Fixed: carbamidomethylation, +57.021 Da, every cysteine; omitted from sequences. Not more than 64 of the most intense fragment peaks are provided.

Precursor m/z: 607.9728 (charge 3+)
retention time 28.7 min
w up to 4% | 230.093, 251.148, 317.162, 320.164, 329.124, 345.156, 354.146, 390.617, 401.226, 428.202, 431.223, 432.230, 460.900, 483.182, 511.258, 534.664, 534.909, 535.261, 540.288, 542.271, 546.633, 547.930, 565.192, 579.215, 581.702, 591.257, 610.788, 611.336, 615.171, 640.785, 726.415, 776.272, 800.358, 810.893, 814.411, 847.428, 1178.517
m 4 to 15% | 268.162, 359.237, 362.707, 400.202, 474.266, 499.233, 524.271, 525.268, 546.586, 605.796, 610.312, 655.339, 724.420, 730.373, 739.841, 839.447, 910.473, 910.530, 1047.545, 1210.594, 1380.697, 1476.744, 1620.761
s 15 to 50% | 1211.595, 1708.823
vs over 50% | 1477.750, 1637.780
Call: IACPAVYHADLHDLAR
ID confidence: high, 99%
Competing matches: none
Elemental formula: C80H124N24O23S
Calculated mass: 1820.8992 Da
Matched intensity: 72%
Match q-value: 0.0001
Protein: Ornithine carbamoyltransferase (argF, Q9A653)
Position in protein: 186-201
Organism: Caulobacter vibrioides
Neutral mass: 1820.897 Da
Order taken from the database: L14-R16
Assignments: 1477.750 [y13]; 1637.780 [y14]; 1211.595 [b11]; 1708.823 [y15]; 359.237 [y3]; 910.473 [y8]; 1620.761 [y14-NH3]; 1210.594 [y10]; 1380.697 [y12]; 1047.545 [y9]; 655.339 [y11++]; 605.796 [y10++]; 474.266 [y4]; 730.373 [y13-H2O++]; 524.271 [y9++]; 724.420 [y6]; 839.447 [y7]; 362.707 [y6++]; 611.336 [y5]; 345.156 [b3]; 329.124 [int ACP]; 810.893 [y14-NH3++]; 317.162 [a3]; 251.148 [int LH]

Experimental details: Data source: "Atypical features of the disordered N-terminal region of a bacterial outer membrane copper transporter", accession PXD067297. The sample material stems from Caulobacter vibrioides NA1000. The sample: strain: NA1000; medium: PYE. The protease used was trypsin. The instrument used was timsTOF Pro.